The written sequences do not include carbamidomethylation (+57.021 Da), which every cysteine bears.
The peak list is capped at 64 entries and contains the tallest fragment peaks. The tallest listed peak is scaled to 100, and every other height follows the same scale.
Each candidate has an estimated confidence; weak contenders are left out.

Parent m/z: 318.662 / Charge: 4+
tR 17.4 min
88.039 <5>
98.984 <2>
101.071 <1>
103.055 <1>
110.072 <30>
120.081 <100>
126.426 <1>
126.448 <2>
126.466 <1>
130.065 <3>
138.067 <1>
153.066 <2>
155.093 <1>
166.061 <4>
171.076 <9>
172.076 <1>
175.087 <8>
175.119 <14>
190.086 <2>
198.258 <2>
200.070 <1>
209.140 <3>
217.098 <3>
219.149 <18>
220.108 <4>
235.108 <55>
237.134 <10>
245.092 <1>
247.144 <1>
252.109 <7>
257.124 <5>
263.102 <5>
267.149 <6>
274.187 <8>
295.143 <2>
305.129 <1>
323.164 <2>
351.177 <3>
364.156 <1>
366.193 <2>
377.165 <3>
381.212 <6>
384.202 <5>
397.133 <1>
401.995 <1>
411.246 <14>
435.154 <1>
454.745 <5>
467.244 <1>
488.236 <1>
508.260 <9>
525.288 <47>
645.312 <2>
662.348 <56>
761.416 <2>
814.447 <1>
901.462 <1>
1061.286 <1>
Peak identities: 175.119: y1 +R, 274.187: y2 +V, 411.246: y3 +H, 525.288: y4 +N, 662.348: y5 +H, 761.416: y6 +V, 381.212: y6^2+, 454.745: y7^2+ +F, 508.260: y4-17, 323.164: y5-17^2+, 209.140: VH-28 internal, 219.149: FV-28 internal, 235.108: DF-28 internal, 237.134: VH internal, 247.144: FV internal, 252.109: HN internal, 263.102: DF internal, 267.149: FF-28 internal, 295.143: FF internal, 351.177: VHN internal, 384.202: FVH internal, 488.236: VHNH internal, 88.039: imm(D), 110.072: imm(H), 120.081: imm(F)
Top candidate: TDFFVHNHVR
Est. probability: 99%
Other candidates: none
Molecular formula: C58H82N18O15 | Calculated monoisotopic mass: 1270.6207 Da | Source protein: Serine/threonine-protein phosphatase (SMACR_02648, A0A8S9A841) | Location: 283-292 | Measured neutral mass: 1270.619 Da | Specificity: one end was not made by the enzyme

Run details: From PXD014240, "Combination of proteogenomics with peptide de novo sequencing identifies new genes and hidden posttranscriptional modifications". The sample was prepared from Sordaria macrospora. Experimental condition: strain: R19027 (wild type); genotype: wild type; genome: PRJNA391581; material: mycelium; time: 7 days; medium: BMM liquid medium; method: trypsin digestion, pH 8. Protein cleavage by trypsin.